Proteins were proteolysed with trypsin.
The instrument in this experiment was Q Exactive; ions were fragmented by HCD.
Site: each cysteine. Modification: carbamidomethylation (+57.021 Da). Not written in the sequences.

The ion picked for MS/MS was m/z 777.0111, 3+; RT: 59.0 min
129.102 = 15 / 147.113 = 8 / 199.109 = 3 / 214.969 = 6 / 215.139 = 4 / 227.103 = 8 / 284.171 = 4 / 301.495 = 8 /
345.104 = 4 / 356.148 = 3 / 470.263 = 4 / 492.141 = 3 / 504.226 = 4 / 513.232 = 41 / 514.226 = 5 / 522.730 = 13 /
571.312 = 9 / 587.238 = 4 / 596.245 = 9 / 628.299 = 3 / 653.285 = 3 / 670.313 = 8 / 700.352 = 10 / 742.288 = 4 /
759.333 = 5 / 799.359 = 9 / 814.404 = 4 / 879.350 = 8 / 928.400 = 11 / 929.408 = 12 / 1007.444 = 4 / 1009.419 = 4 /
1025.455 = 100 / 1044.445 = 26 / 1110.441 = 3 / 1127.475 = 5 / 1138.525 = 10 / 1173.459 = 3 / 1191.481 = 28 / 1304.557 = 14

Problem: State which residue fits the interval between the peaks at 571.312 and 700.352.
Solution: The gap is 129.040, which matches glutamate (E), residue mass 129.043.

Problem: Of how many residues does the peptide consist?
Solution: Peptide length = 19 residues.

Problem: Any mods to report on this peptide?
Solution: Yes, report oxidation on M10.

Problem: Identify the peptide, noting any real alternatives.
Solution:
#1 KAEELENDDM(ox)LPEEQEEHK (0.99)

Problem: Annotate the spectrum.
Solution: 1025.455: y8 | 513.232: y8++ | 1191.481: b10 | 1044.445: b9 | 129.102: y1-H2O | 1304.557: b11 | 522.730: b9++ | 929.408: b8 | 928.400: y7 | 700.352: b6 | 1138.525: y9 | 596.245: b10++ | 571.312: b5 | 799.359: y6 | 227.103: internal PE | 670.313: y5 | 147.113: y1 | 1007.444: y8-H2O | 587.238: b10-H2O++ | 504.226: y8-H2O++ | 284.171: y2 | 742.288: internal PEEQEE | 345.104: internal NDD | 814.404: b7 | 492.141: internal NDDM(ox) | 356.148: internal PEE | 1173.459: b10-H2O | 653.285: y5-NH3 | 199.109: internal PE-CO

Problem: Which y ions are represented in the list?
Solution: y1, y2, y5, y6, y7, y8 and y9.

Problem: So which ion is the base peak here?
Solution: Peak m/z 1025.455 -> y8: the last 8 residues (PEEQEEHK), charge 1+.